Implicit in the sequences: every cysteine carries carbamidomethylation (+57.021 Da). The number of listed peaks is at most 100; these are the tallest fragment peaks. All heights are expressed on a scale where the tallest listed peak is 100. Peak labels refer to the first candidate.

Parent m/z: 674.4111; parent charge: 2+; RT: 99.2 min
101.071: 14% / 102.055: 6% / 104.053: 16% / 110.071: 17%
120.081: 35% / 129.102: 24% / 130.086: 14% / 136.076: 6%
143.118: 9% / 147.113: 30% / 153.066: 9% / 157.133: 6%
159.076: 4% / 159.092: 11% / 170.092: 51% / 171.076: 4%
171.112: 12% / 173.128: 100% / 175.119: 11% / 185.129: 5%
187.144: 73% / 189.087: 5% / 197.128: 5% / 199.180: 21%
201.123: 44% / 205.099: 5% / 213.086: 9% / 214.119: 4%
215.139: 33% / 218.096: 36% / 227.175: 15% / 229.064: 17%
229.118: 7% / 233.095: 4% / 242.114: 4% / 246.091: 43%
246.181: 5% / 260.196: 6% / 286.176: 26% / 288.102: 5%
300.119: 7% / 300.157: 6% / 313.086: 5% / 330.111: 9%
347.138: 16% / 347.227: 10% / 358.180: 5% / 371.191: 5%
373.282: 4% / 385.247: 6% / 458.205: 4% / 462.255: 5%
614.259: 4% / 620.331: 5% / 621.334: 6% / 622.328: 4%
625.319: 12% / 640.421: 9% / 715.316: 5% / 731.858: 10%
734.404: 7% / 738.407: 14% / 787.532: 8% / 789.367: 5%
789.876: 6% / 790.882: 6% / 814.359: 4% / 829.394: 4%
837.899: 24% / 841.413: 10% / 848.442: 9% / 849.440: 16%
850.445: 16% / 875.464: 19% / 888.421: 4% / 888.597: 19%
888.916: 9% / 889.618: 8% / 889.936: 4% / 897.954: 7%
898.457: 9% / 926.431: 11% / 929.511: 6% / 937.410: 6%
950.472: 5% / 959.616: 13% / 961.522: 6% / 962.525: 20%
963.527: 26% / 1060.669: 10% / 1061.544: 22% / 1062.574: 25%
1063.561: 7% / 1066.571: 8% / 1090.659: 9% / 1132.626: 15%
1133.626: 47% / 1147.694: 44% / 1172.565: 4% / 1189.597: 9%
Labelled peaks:
129.102 y1-H2O+
130.086 y1-NH3+
147.113 y1+
173.128 a2+
201.123 b2+
260.196 y2+
371.191 b4-H2O+
373.282 y3+
787.532 y7+
959.616 y9+
1060.669 y10+
1147.694 y11+
Proposed sequence: TVSTATLTTVLLK, 0.99
Modified residues: none | Chemical formula: C60H110N14O20 | Mass error: +4.1 ppm | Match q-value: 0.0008 | Order taken from the database: T1-V2, A5-T6, L7-V10
Probable co-eluting peptide: NMTPDSWQWHLYDTVK (3+), giving b2+ 246.091, y2+ 246.181, b3+ 347.138, y3+ 347.227, y4+ 462.255, y5+ 625.319, y6+ 738.407, y7+ 875.464, y8+ 1061.544, y9+ 1189.597

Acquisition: Digestion: trypsin. Instrument: Orbitrap Exploris 480 (fragmentation by HCD).